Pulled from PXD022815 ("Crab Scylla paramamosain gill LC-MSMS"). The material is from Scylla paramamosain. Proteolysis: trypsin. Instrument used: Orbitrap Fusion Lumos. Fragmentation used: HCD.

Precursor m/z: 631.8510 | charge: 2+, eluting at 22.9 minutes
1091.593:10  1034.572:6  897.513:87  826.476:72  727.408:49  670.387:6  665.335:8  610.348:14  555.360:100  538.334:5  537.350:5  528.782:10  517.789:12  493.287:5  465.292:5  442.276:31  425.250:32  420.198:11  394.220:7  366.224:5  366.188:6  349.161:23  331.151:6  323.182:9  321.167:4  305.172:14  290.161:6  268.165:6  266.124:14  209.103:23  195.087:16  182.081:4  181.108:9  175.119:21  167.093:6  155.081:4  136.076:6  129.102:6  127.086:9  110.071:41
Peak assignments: 110.071 is immonium H, 127.086 is int(PG-CO), 155.081 is int(PG), 167.093 is int(GH-CO), 175.119 is y1, 181.108 is int(HA-CO), 195.087 is int(GH), 209.103 is int(HA), 266.124 is int(GHA), 268.165 is int(IPG), 349.161 is b3-NH3, 366.188 is b3, 420.198 is b4-NH3, 425.250 is y4-NH3, 442.276 is y4, 517.789 is y10²⁺, 538.334 is y5-NH3, 555.360 is y5, 670.387 is y6, 727.408 is y7, 826.476 is y8, 897.513 is y9, 1034.572 is y10, 1091.593 is y11
First choice: [Carbamyl]-KGHAVGDIPGIR
ID confidence: 0.65
Alternative assignments: K[Carbamyl]GHAVGDIPGIR [0.25]
Positional isomers that this scan does not fully resolve.
Protein: Small ribosomal subunit protein uS12 (O3P69_017525, D2DT26)
Precursor neutral mass: 1261.687 Da